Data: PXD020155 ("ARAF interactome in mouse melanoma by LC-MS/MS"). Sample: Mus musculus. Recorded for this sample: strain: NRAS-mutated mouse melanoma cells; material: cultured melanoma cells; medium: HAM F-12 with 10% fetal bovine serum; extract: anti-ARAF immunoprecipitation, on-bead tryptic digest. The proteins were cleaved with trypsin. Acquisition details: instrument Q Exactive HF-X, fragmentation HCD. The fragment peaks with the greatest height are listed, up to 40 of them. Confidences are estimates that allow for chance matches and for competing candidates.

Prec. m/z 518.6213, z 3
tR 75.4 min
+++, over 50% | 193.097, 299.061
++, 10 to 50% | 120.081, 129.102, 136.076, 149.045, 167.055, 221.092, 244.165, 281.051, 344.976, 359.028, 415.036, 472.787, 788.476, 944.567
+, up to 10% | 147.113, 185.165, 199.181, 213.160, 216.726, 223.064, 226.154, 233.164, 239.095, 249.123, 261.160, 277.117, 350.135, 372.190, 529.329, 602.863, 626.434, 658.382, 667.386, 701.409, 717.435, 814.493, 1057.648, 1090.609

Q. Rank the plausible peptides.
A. GYEFLGVAFRGLPK (prob. 99%)

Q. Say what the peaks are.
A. 120.081 immonium F; 129.102 y1-H2O; 136.076 immonium Y; 147.113 y1; 193.097 a2; 221.092 b2; 226.154 y2-H2O; 233.164 int. FL-CO; 244.165 y2; 249.123 int. EF-CO; 261.160 int. FL; 277.117 int. EF; 350.135 b3; 472.787 y9 2+; 529.329 y10 2+; 602.863 y11 2+; 658.382 y12-H2O 2+; 667.386 y12 2+; 717.435 y6; 788.476 y7; 944.567 y9; 1057.648 y10

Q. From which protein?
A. F-box/SPRY domain-containing protein 1 (Fbxo45, Q8K3B1), residues 246 to 259.

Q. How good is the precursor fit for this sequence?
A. The expected m/z is 518.6207, making the error +1.2 ppm.